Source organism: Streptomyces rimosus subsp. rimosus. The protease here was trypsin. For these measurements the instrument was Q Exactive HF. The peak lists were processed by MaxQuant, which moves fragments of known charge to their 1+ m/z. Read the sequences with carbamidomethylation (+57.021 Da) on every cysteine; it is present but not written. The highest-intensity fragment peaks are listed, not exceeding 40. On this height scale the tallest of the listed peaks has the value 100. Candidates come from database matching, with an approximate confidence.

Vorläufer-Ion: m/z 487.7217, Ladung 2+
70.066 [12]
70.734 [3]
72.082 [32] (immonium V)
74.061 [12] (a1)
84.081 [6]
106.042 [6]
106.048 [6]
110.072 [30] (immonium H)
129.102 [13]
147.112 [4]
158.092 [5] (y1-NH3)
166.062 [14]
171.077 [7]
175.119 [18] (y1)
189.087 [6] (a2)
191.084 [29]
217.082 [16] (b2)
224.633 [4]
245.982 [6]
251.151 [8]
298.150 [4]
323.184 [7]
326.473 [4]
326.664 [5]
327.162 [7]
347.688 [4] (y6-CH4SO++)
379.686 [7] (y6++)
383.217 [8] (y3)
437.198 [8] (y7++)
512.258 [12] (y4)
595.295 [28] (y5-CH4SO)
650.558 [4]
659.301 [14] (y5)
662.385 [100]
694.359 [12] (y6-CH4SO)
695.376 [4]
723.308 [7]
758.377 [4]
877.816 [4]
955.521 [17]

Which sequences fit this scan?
{"TDVM(+15.99)EHAR": "99%"}

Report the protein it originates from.
Hemerythrin HHE cation binding domain protein (SRIMR7_27820, A0ABY3ZBY9), residues 129 to 136.